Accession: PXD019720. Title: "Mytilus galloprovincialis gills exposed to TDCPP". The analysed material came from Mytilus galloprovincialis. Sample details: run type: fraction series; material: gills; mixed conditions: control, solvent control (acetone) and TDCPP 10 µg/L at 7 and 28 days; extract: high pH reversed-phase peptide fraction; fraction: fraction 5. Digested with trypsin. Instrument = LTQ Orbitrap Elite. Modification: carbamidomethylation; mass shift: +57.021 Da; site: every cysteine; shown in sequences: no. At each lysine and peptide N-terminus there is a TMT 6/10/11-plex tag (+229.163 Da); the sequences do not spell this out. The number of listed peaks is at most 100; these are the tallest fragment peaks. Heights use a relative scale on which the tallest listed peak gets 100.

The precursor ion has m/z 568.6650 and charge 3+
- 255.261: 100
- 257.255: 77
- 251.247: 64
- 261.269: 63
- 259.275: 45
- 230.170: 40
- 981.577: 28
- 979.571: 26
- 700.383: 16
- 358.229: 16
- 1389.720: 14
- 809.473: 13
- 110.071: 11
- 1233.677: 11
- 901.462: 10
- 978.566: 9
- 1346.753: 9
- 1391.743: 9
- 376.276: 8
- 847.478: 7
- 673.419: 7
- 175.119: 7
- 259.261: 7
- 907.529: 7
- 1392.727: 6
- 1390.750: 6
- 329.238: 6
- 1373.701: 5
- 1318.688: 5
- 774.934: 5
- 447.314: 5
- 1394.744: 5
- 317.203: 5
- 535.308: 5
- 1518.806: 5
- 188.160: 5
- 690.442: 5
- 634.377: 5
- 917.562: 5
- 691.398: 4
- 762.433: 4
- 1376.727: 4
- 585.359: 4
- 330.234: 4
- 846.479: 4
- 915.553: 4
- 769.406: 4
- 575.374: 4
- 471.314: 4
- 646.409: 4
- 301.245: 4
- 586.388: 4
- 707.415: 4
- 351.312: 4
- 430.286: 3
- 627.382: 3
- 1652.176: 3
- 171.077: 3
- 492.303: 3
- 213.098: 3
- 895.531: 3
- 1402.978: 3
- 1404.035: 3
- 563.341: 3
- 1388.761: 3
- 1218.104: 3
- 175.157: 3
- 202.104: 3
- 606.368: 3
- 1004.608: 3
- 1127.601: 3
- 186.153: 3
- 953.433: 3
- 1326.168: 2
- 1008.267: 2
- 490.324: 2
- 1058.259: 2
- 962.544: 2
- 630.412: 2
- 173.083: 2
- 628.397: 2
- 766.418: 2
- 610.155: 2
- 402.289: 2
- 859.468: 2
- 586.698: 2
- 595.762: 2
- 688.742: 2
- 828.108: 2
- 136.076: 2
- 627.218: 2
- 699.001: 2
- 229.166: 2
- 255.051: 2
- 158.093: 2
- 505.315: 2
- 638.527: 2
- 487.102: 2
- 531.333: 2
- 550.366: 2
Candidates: {"QLNDSNLSKAR": "90%"}
Mods: only the fixed ones | Explained intensity: 17% | Residues whose order the peaks leave open: S8-A10
Fragment matches: y1-17 158.093, y1 175.119, tag ion 230.170, a1 330.234, b1 358.229, b2 471.314, b3 585.359, y3-17 586.388, y4-17 673.419, y4 690.442, b4 700.383, b5-18 769.406, b6 901.462, y6 917.562, y7 1004.608, y9 1233.677, y10 1346.753